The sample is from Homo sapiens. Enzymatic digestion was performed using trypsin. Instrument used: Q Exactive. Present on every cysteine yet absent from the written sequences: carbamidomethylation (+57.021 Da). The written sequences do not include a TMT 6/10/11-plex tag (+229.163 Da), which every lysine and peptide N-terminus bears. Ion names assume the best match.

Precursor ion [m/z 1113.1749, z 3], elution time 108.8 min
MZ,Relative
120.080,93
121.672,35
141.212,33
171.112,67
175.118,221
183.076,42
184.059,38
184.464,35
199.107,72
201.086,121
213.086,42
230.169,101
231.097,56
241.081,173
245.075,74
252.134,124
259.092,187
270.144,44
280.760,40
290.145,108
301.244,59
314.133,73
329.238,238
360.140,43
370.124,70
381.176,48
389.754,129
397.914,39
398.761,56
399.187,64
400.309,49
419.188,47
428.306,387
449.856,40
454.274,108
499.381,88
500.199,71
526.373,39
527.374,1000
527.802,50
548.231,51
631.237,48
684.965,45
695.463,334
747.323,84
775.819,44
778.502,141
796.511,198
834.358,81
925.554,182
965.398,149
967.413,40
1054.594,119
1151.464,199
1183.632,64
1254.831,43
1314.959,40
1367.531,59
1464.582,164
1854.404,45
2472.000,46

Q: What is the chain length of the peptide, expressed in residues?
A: 28 residues long.

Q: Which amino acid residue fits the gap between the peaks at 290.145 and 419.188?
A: The peaks are 129.043 apart, matching glutamate (E) with residue mass 129.043.

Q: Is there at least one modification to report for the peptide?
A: Negative.

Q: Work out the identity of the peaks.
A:
- y1+ +R, 175.118
- y2+ +D, 290.145
- y3+ +E, 419.188
- y4+ +E, 548.231
- y6+ +AQ, 747.323
- y7+ +S, 834.358
- y8+ +M, 965.398
- y10+ +GE, 1151.464
- y12+ +TD, 1367.531
- y13+ +P, 1464.582
- b1+ +V, 329.238
- b2+ +V, 428.306
- b3+ +V, 527.374
- b5+ +PA, 695.463
- b6+ +T, 796.511
- b7+ +E, 925.554
- b8+ +E, 1054.594
- b9+ +E, 1183.632
- b6-H2O+, 778.502
- a1+, 301.244
- a2+, 400.309
- a3+, 499.381
- internal-PT-CO, 171.112
- internal-EA-H2O, 183.076
- internal-PT, 199.107
- internal-EA, 201.086
- internal-TE-H2O, 213.086
- internal-TE, 231.097
- internal-EE-H2O, 241.081
- internal-DE, 245.075
- internal-PAT-H2O, 252.134
- internal-EE, 259.092
- internal-PAT, 270.144
- internal-PTD, 314.133
- internal-TEE, 360.140
- internal-PATE, 399.187
- internal-PTDGE, 500.199
- internal-PTDGEM, 631.237
- imm F, 120.080
- whole tag, 230.169

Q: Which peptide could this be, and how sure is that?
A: {"VVVPATEEEAEVDEFPTDGEMSAQEEDR": "99%"}

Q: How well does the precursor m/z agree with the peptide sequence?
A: The m/z should be 1113.1750 in theory, so the error is 0.0 ppm.

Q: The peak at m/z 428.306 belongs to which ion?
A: m/z 428.306 = b2+; the first 2 residues (VV), charge 1+.